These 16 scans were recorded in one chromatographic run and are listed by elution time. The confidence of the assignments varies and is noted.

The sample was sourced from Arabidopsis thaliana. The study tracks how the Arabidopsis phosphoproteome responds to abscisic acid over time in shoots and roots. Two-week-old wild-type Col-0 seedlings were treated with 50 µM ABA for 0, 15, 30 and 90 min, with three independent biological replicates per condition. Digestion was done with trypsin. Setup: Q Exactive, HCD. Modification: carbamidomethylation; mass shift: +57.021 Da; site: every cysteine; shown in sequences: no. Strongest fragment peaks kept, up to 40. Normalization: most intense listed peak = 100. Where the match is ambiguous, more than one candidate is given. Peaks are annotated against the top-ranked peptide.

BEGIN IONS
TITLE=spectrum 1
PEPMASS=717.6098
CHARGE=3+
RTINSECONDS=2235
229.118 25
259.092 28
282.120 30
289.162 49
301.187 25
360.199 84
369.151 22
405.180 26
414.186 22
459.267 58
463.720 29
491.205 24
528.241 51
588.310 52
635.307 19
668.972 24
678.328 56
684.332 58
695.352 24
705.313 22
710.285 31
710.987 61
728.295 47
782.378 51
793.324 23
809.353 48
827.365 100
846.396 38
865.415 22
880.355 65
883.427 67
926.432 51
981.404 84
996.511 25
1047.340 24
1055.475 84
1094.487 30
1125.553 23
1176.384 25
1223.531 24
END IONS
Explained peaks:
- 289.162: y3
- 360.199: y4
- 459.267: y5
- 588.310: y6
- 846.396: y8
- 1047.340: b8
- 1176.384: b9
First choice: SNRYS[Phospho]DEDEEEEEVAGGR
Posterior probability: 45%
Alternatives: S[Phospho]NRYSDEDEEEEEVAGGR 25%; SNRY[Phospho]SDEDEEEEEVAGGR 15%
The doubt is over which residue is modified.

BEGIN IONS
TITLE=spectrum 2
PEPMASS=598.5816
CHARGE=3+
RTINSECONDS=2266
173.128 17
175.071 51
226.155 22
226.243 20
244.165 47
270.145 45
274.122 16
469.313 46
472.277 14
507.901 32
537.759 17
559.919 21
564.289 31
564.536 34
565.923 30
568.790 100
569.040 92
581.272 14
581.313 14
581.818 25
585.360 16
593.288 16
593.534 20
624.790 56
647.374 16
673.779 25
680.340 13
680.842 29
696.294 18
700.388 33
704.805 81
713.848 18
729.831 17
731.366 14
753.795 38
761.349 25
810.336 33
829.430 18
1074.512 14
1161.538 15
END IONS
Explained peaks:
- 244.165: y2
- 469.313: y4
- 673.779: y11^2+
- 753.795: y12^2+
- 810.336: y13^2+
- 175.071: b2
- 226.155: y2-H2O
- 1074.512: y9-H3PO4
- 537.759: y9-H3PO4^2+
- 1161.538: y10-H3PO4
- 581.272: y10-H3PO4^2+
- 624.790: y11-H3PO4^2+
- 704.805: y12-H3PO4^2+
- 761.349: y13-H3PO4^2+
- 270.145: b3-H2O
- 565.923: precursor-H3PO4^3+
- 274.122: LC internal
First choice: SSLCSSYS[Phospho]DEEPKPK
Posterior probability: 98%
Calculated monoisotopic mass: 1792.7227 Da
Share of listed intensity explained: 48%
Bonds covered: 5 of 14
Taxon: Arabidopsis thaliana

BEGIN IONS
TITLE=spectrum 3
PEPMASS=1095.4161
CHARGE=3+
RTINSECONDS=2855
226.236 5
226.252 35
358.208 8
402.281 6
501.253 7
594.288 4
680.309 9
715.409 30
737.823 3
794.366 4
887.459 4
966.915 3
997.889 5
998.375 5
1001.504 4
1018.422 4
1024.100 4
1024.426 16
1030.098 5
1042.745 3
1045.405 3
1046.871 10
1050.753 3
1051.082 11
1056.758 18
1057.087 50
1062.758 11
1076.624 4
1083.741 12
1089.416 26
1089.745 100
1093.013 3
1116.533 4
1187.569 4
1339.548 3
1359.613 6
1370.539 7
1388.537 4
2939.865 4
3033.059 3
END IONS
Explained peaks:
- 402.281: y3
- 715.409: y6
- 358.208: y6^2+
- 887.459: y8
- 1001.504: y9
- 501.253: y9^2+
- 1116.533: y10
- 1187.569: y11
- 594.288: y11^2+
- 1359.613: y13
- 680.309: y13^2+
- 737.823: y14^2+
- 794.366: y15^2+
- 966.915: y18^2+
- 1024.426: y19^2+
- 1062.758: precursor-H3PO4^3+
- 1089.416: precursor-H2O^3+
- 1089.745: precursor-NH3^3+
First choice: QTS[Phospho]ISSRDDS[Phospho]DDDDLDGDADNGDPTDVKR
Posterior probability: 15%
Alternatives: QTS[Phospho]ISS[Phospho]RDDSDDDDLDGDADNGDPTDVKR 10%; QTS[Phospho]IS[Phospho]SRDDSDDDDLDGDADNGDPTDVKR 10%; QTSIS[Phospho]S[Phospho]RDDSDDDDLDGDADNGDPTDVKR 10%
The doubt is over which residue is modified.

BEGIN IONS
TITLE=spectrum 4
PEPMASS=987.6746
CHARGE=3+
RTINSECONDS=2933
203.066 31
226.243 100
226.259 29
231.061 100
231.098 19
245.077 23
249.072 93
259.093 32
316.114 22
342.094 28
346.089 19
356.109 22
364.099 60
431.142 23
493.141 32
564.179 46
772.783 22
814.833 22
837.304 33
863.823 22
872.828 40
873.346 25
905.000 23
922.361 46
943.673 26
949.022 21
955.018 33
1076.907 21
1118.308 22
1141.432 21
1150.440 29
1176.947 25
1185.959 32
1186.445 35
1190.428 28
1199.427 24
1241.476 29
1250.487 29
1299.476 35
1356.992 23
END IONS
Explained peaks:
- 249.072: y2
- 364.099: y3
- 493.141: y4
- 564.179: y5
- 1118.308: y9
- 259.093: b2
- 772.783: b13^2+
- 837.304: b14^2+
- 872.828: b15^2+
- 922.361: b16^2+
- 1199.427: b20^2+
- 1299.476: b22^2+
- 1356.992: b23^2+
- 231.061: y2-H2O
- 346.089: y3-H2O
- 1190.428: y11-H3PO4
- 356.109: b3-H2O
- 863.823: b15-H2O^2+
- 1150.440: b20-H3PO4^2+
- 1185.959: b21-H3PO4^2+
- 1250.487: b22-H3PO4^2+
- 231.098: a2
- 955.018: precursor-H3PO4^3+
- 203.066: DS internal
- 245.077: ED internal
- 316.114: DEA internal
- 431.142: AEDD internal
First choice: EEDDSDKS[Phospho]KSEVDEAVS[Phospho]EEEAEDDD
Posterior probability: 30%
Alternatives: EEDDS[Phospho]DKSKSEVDEAVS[Phospho]EEEAEDDD 30%; EEDDSDKSKS[Phospho]EVDEAVS[Phospho]EEEAEDDD 30%
The doubt is over which residue is modified.

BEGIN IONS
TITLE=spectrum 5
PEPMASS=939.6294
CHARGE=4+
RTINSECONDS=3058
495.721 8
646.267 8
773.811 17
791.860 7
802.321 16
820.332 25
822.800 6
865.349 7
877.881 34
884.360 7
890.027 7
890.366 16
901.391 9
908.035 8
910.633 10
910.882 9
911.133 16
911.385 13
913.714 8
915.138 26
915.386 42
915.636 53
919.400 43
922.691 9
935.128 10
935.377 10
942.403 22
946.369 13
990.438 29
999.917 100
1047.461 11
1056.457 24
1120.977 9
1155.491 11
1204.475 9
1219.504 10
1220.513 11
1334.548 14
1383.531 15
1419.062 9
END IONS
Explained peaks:
- 791.860: y14^2+
- 877.881: y16^2+
- 942.403: y17^2+
- 999.917: y18^2+
- 1056.457: y19^2+
- 1120.977: y20^2+
- 1204.475: y21^2+
- 1383.531: y25^2+
- 922.691: y25^3+
- 1419.062: y26^2+
- 946.369: y26^3+
- 646.267: b6
- 820.332: b8
- 919.400: b9
- 990.438: b10
- 495.721: b10^2+
- 1047.461: b11
- 1219.504: b13
- 822.800: b16^2+
- 1155.491: y21-H3PO4^2+
- 1334.548: y25-H3PO4^2+
- 802.321: b8-H2O
- 901.391: b9-H2O
- 773.811: b16-H3PO4^2+
- 915.138: precursor-H3PO4^4+
- 935.128: precursor-H2O^4+
- 935.377: precursor-NH3^4+
- 915.386: precursor-H3PO4^4+ isotope
- 915.636: precursor-H3PO4^4+ 2nd isotope
- 1220.513: b13 isotope
First choice: KSGEEDSSVAGGDES[Phospho]EIDEGDEDQSLEKEESSSSK
Posterior probability: 90%
Calculated monoisotopic mass: 3754.4862 Da
Share of listed intensity explained: 86%
Bonds covered: 13 of 34

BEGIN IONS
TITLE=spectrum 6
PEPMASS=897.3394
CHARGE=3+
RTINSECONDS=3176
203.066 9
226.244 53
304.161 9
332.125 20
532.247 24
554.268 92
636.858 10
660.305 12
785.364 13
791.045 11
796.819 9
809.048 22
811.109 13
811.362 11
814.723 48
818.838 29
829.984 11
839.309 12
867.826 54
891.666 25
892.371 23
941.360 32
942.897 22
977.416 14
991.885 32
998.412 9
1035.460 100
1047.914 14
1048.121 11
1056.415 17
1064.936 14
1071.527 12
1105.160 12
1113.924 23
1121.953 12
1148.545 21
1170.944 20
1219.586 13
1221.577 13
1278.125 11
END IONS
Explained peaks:
- 304.161: y2
- 839.309: y14^2+
- 867.826: y15^2+
- 941.360: y16^2+
- 991.885: y17^2+
- 1056.415: y18^2+
- 1113.924: y19^2+
- 1170.944: y20^2+
- 829.984: y21^3+
- 203.066: b2
- 818.838: y15-H3PO4^2+
- 892.371: y16-H3PO4^2+
- 942.897: y17-H3PO4^2+
- 1064.936: y19-H3PO4^2+
- 1121.953: y20-H3PO4^2+
- 332.125: b3-H2O
- 891.666: precursor-NH3^3+
First choice: DSFNDETFGS[Phospho]SDSTSEDRAEEER
Posterior probability: 25%
Alternatives: DSFNDETFGSS[Phospho]DSTSEDRAEEER 20%; DSFNDETFGSSDSTS[Phospho]EDRAEEER 20%; DSFNDETFGSSDS[Phospho]TSEDRAEEER 15%
The doubt is over which residue is modified.

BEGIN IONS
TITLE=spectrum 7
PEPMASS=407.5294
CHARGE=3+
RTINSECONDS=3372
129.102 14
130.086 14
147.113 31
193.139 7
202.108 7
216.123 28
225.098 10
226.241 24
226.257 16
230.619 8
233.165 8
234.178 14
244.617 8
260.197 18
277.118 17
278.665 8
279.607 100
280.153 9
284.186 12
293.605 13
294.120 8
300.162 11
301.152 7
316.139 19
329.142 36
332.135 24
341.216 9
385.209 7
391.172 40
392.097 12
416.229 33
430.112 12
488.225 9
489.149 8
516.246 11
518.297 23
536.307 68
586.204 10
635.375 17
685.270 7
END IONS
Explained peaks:
- 147.113: y1
- 260.197: y2
- 536.307: y4
- 635.375: y5
- 225.098: b2
- 392.097: b3
- 489.149: b4
- 586.204: b5
- 293.605: b5^2+
- 685.270: b6
- 129.102: y1-H2O
- 130.086: y1-NH3
- 518.297: y4-H2O
- 294.120: b3-H3PO4
- 391.172: b4-H3PO4
- 488.225: b5-H3PO4
- 244.617: b5-H3PO4^2+
- 277.118: EF internal
First choice: SHS[Phospho]PPVEFIK
Posterior probability: 98%
Calculated monoisotopic mass: 1219.5638 Da
Share of listed intensity explained: 44%
Bonds covered: 7 of 9

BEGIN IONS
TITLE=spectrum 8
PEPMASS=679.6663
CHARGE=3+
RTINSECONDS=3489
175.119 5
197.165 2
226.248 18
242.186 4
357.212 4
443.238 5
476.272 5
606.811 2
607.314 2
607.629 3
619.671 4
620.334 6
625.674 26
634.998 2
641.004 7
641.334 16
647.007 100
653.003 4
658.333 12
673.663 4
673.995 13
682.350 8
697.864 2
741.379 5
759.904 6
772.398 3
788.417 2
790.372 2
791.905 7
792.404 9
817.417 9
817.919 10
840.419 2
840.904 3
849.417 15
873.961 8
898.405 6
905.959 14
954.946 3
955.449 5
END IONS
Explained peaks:
- 175.119: y1
- 682.350: y6
- 476.272: y8^2+
- 606.811: y10^2+
- 790.372: y13^2+
- 898.405: y15^2+
- 954.946: y16^2+
- 242.186: b2
- 357.212: b3
- 697.864: y12-H3PO4^2+
- 741.379: y13-H3PO4^2+
- 791.905: y14-H3PO4^2+
- 849.417: y15-H3PO4^2+
- 905.959: y16-H3PO4^2+
- 647.007: precursor-H3PO4^3+
- 658.333: precursor-CH4SO^3+
- 673.663: precursor-H2O^3+
- 673.995: precursor-NH3^3+
- 607.314: y10^2+ isotope
- 792.404: y14-H3PO4^2+ isotope
- 955.449: y16^2+ isotope
First choice: KLDTSLS[Phospho]M[Oxidation]NLRPPPSER
Posterior probability: 90%
Alternatives: KLDTS[Phospho]LSM[Oxidation]NLRPPPSER 10%
The doubt is over which residue is modified.
Calculated monoisotopic mass: 2035.9762 Da
Share of listed intensity explained: 63%
Bonds covered: 8 of 16

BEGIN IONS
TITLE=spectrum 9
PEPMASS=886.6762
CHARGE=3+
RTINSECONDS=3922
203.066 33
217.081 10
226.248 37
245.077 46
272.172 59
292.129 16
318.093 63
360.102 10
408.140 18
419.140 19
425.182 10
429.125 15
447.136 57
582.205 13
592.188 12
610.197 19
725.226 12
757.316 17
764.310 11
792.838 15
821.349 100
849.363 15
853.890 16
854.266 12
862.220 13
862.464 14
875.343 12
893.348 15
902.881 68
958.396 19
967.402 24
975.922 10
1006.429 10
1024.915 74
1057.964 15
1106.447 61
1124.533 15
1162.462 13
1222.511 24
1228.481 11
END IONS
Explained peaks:
- 272.172: y2
- 764.310: y6
- 893.348: y7
- 1006.429: y8
- 1222.511: y10
- 757.316: y12^2+
- 792.838: y13^2+
- 821.349: y14^2+
- 902.881: y15^2+
- 967.402: y16^2+
- 1024.915: y17^2+
- 1106.447: y18^2+
- 1228.481: y20^2+
- 203.066: b2
- 318.093: b3
- 447.136: b4
- 610.197: b5
- 725.226: b6
- 854.266: b7
- 875.343: y7-H2O
- 1124.533: y10-H3PO4
- 853.890: y15-H3PO4^2+
- 958.396: y16-H2O^2+
- 975.922: y17-H3PO4^2+
- 1162.462: y19-NH3^2+
- 429.125: b4-H2O
- 592.188: b5-H2O
- 419.140: a4
- 582.205: a5
- 217.081: TD internal
- 245.077: DE internal
- 292.129: YQ internal
- 360.102: DDE internal
- 408.140: DEY internal
First choice: SDDEYDEYGAYQTDIETSHS[Phospho]PR
Posterior probability: 75%
Alternatives: SDDEYDEYGAYQTDIETS[Phospho]HSPR 15%; SDDEYDEYGAYQTDIET[Phospho]SHSPR 5%
The doubt is over which residue is modified.

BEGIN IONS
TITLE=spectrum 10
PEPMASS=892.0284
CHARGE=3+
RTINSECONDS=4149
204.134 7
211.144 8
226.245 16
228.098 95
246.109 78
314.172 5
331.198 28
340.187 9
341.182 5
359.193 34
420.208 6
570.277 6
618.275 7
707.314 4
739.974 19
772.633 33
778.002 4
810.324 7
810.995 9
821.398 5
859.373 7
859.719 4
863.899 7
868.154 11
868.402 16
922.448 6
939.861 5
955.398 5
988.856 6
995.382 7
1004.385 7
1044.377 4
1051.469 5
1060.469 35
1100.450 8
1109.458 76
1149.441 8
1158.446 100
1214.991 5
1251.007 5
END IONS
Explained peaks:
- 204.134: y2
- 420.208: y4
- 988.856: y17^2+
- 1158.446: y20^2+
- 1214.991: y21^2+
- 810.324: y21^3+
- 246.109: b3
- 359.193: b4
- 618.275: y6-H3PO4
- 939.861: y17-H3PO4^2+
- 1004.385: y18-H3PO4^2+
- 1044.377: y18-H2O^2+
- 1109.458: y20-H3PO4^2+
- 1149.441: y20-H2O^2+
- 228.098: b3-H2O
- 341.182: b4-H2O
- 331.198: a4
- 859.373: precursor-H3PO4^3+
- 211.144: LP internal
- 340.187: PIE internal
- 570.277: PIETE internal
First choice: SSALPIETEYS[Phospho]GEAGEEKS[Phospho]ESEGK
Posterior probability: 40%
Alternatives: SSALPIET[Phospho]EYSGEAGEEKS[Phospho]ESEGK 25%; SSALPIETEY[Phospho]SGEAGEEKS[Phospho]ESEGK 10%
The doubt is over which residue is modified.

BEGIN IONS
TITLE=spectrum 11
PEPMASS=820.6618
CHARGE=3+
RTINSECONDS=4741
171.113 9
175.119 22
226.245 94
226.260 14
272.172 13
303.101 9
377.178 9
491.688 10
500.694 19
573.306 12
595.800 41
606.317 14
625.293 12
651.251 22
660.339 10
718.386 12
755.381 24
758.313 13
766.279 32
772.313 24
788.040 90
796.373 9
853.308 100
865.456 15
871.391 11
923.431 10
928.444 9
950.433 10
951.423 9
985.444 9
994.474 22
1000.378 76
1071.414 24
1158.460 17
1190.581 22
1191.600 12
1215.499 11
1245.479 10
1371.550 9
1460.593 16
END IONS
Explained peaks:
- 175.119: y1
- 377.178: y3
- 651.251: y5
- 766.279: y6
- 853.308: y7
- 1000.378: y8
- 500.694: y8^2+
- 1071.414: y9
- 1158.460: y10
- 1245.479: y11
- 758.313: b6
- 871.391: b7
- 985.444: b8
- 1215.499: b10
- 1460.593: b13
- 491.688: y8-H2O^2+
- 573.306: b5-H3PO4
- 660.339: b6-H3PO4
- 1371.550: b12-H2O
First choice: KFS[Phospho]DLSLNDDSSAFSDCNSDR
Posterior probability: 90%
Alternatives: KFSDLS[Phospho]LNDDSSAFSDCNSDR 10%
The doubt is over which residue is modified.
Calculated monoisotopic mass: 2458.9584 Da
Share of listed intensity explained: 48%
Bonds covered: 12 of 20

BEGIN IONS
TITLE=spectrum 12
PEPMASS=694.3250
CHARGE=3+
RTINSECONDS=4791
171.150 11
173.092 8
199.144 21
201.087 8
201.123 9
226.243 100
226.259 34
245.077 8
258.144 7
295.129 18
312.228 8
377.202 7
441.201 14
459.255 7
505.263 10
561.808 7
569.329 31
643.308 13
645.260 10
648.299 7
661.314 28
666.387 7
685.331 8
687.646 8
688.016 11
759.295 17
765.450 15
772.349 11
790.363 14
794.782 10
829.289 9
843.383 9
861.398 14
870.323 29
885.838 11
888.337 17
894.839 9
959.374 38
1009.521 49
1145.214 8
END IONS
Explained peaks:
- 377.202: y3
- 505.263: y4
- 759.295: y6
- 888.337: y7
- 959.374: y8
- 199.144: b2
- 312.228: b3
- 569.329: b5
- 666.387: b6
- 765.450: b7
- 1009.521: b9
- 258.144: y2-H2O
- 661.314: y6-H3PO4
- 790.363: y7-H3PO4
- 870.323: y7-H2O
- 861.398: y8-H3PO4
- 171.150: a2
- 173.092: AE-CO internal
- 201.087: AE internal
- 245.077: ED internal
- 441.201: PVED internal
First choice: VVIQEPVEDLAESS[Phospho]QTEK
Posterior probability: 65%
Alternatives: VVIQEPVEDLAES[Phospho]SQTEK 20%
The doubt is over which residue is modified.

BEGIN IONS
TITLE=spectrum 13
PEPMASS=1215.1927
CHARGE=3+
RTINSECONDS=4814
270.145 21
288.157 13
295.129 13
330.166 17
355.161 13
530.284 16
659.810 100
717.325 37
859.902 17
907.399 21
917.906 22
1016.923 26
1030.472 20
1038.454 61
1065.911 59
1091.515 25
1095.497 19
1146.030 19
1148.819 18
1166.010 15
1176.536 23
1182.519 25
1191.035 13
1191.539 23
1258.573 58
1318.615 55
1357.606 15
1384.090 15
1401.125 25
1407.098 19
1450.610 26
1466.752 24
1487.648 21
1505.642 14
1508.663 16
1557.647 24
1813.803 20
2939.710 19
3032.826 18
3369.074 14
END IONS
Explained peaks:
- 1318.615: y11
- 659.810: y11^2+
- 717.325: y12^2+
- 859.902: y15^2+
- 1038.454: y18^2+
- 1258.573: y22^2+
- 1557.647: y27^2+
- 288.157: b3
- 530.284: b5
- 1401.125: y25-H3PO4^2+
- 1505.642: y26-NH3^2+
- 1508.663: y27-H3PO4^2+
- 270.145: b3-H2O
- 1030.472: b10-H3PO4
- 1357.606: b13-H3PO4
- 330.166: SLE internal
First choice: SISLESQSS[Phospho]EPETINQDGDLDPETDEKVESER
Posterior probability: 45%
Alternatives: SISLESQS[Phospho]SEPETINQDGDLDPETDEKVESER 40%
The doubt is over which residue is modified.

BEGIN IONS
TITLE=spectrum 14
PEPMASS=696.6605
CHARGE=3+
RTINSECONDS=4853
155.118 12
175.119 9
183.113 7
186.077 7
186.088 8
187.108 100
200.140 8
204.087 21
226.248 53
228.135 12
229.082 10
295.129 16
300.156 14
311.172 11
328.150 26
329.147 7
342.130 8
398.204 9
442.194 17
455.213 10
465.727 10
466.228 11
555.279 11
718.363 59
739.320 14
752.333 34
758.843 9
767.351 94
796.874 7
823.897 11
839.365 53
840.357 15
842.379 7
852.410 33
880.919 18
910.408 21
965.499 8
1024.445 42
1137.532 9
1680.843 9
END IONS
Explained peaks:
- 187.108: y3^2+
- 1137.532: y9
- 767.351: y13^2+
- 823.897: y14^2+
- 880.919: y15^2+
- 229.082: b2
- 328.150: b3
- 442.194: b4
- 555.279: b5
- 718.363: y13-H3PO4^2+
- 758.843: y13-NH3^2+
- 300.156: a3
- 200.140: NL-CO internal
- 228.135: NL internal
- 329.147: DVN internal
First choice: [Acetyl]-ADVNLPPSDS[Phospho]VDNRLPEK
Posterior probability: 80%
Alternatives: [Acetyl]-ADVNLPPS[Phospho]DSVDNRLPEK 5%
The doubt is over which residue is modified.

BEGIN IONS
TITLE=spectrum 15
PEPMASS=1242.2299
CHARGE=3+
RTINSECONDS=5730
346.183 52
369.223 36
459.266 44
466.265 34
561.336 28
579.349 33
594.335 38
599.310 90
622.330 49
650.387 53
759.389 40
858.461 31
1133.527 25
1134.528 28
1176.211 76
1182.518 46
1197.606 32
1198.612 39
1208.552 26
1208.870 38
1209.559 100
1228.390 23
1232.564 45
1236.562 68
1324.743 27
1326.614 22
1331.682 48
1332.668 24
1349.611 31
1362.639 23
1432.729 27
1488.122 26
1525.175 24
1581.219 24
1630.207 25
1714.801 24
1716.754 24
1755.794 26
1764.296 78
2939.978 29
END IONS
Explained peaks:
- 346.183: y3
- 459.266: y4
- 622.330: y5
- 759.389: y6
- 858.461: y7
- 1197.606: y10
- 599.310: y10^2+
- 1182.518: y20^2+
- 1630.207: y28^2+
- 466.265: b5
- 579.349: b6
- 650.387: b7
- 1133.527: y20-H3PO4^2+
- 1581.219: y28-H3PO4^2+
- 1714.801: y31-H3PO4^2+
- 561.336: b6-H2O
- 1209.559: precursor-H3PO4^3+
- 1198.612: y10 isotope
First choice: TPPGLLATCDTSFPENEESNTVS[Phospho]PQNVHYIGNR
Posterior probability: 65%
Alternatives: TPPGLLATCDTSFPENEESNT[Phospho]VSPQNVHYIGNR 10%; TPPGLLATCDTSFPENEES[Phospho]NTVSPQNVHYIGNR 10%
The doubt is over which residue is modified.

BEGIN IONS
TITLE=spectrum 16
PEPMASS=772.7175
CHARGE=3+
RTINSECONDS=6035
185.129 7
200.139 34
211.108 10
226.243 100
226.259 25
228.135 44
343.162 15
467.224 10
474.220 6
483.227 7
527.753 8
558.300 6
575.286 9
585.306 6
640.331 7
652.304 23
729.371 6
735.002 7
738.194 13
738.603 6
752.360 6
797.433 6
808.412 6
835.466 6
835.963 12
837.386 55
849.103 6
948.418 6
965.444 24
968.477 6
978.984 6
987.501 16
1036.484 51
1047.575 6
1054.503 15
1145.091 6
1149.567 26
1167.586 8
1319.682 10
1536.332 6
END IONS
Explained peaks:
- 467.224: y3
- 652.304: y5
- 837.386: y7
- 965.444: y8
- 483.227: y8^2+
- 1036.484: y9
- 1149.567: y10
- 575.286: y10^2+
- 1319.682: y12
- 987.501: y18^2+
- 228.135: b2
- 343.162: b3
- 640.331: b6
- 1054.503: b10
- 1167.586: b11
- 948.418: y8-NH3
- 474.220: y8-H2O^2+
- 978.984: y18-NH3^2+
- 211.108: b2-NH3
- 200.139: a2
- 185.129: LA internal
First choice: NLDPSLGWNGILAQGQGQYER
Posterior probability: 99%
Calculated monoisotopic mass: 2315.1295 Da
Share of listed intensity explained: 61%
Bonds covered: 11 of 20
Taxon: Arabidopsis thaliana